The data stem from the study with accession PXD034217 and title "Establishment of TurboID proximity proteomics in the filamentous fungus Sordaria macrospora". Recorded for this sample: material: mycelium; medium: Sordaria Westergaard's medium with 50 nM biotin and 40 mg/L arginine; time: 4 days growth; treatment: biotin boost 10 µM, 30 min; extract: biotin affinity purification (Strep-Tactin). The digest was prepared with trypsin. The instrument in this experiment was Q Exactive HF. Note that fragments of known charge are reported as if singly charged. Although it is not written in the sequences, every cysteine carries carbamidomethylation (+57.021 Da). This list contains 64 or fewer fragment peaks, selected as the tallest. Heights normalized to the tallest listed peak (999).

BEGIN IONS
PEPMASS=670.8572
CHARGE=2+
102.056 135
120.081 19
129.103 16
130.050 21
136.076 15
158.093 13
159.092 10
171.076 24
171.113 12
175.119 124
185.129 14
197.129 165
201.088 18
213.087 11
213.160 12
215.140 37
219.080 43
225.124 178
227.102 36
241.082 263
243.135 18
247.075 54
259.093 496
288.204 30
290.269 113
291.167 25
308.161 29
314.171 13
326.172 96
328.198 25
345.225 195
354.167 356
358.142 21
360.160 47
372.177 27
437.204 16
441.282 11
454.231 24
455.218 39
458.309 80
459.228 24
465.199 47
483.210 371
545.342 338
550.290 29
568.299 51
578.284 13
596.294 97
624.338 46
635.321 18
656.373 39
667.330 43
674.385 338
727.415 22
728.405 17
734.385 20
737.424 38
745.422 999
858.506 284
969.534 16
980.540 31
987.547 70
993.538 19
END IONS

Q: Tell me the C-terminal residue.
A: R, that is, arginine.

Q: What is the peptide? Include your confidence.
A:
#1 [Gln->pyro-Glu]-QLEEIAESLGLR (almost certain)

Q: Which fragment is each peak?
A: [(102.056, "immonium E"), (158.093, "y1-NH3"), (171.113, "int LG"), (175.119, "y1"), (185.129, "int IA"), (197.129, "a2"), (201.088, "int AE"), (215.140, "int LE-CO"), (225.124, "b2"), (241.082, "int EE-H2O"), (243.135, "int LE"), (259.093, "int EE"), (288.204, "y2"), (314.171, "int EIA"), (326.172, "a3"), (328.198, "y3-NH3"), (345.225, "y3"), (354.167, "b3"), (372.177, "int LEE"), (441.282, "y4-NH3"), (455.218, "a4"), (458.309, "y4"), (465.199, "b4-H2O"), (483.210, "b4"), (545.342, "y5"), (550.290, "y10-NH3^2"), (568.299, "a5"), (578.284, "b5-H2O"), (596.294, "b5"), (656.373, "y6-H2O"), (667.330, "b6"), (674.385, "y6"), (727.415, "y7-H2O"), (745.422, "y7"), (858.506, "y8"), (969.534, "y9-H2O"), (987.547, "y9")]

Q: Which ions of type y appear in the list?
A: y1, y2, y3, y4, y5, y6, y7, y8 and y9.